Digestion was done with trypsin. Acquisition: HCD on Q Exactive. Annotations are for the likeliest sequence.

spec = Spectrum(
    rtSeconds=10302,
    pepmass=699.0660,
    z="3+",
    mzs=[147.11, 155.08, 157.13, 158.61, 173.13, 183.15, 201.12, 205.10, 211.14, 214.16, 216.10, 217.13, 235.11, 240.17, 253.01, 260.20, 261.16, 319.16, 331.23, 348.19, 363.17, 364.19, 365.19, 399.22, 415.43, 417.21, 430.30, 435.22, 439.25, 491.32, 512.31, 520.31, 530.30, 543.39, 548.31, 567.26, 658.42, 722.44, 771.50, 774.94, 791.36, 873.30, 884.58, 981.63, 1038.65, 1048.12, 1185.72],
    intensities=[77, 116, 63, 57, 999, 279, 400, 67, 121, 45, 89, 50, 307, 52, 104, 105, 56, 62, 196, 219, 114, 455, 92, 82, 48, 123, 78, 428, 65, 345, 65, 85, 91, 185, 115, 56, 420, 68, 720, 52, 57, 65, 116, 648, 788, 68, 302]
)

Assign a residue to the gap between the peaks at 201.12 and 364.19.
The observed gap, 163.07, agrees with the residue mass of tyrosine (Y), 163.06.

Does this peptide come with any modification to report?
No.

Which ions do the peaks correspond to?
173.13 (a2) | 1038.65 (y10) | 771.50 (y7) | 981.63 (y9) | 364.19 (b3) | 435.22 (b4) | 658.42 (y6) | 201.12 (b2) | 491.32 (y9²⁺) | 235.11 (int YA) | 1185.72 (y11) | 183.15 (int PI-CO) | 348.19 (int LYA) | 331.23 (y3) | 543.39 (y5) | 417.21 (b4-H2O) | 211.14 (int PI) | 884.58 (y8) | 155.08 (int GP) | 548.31 (b5) | 363.17 (int FSQ) | 260.20 (y2) | 530.30 (b5-H2O) | 216.10 (int SQ) | 520.31 (a5) | 399.22 (int DIVA) | 430.30 (y4) | 147.11 (y1) | 205.10 (int FG) | 439.25 (int PILD) | 261.16 (int IF)

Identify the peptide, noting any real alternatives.
1. SLYAIFSQFGPILDIVALK - 0.99

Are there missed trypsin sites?
None.

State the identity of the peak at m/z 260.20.
mz=260.20; ion=y2; description=the last 2 residues (LK), charge 1+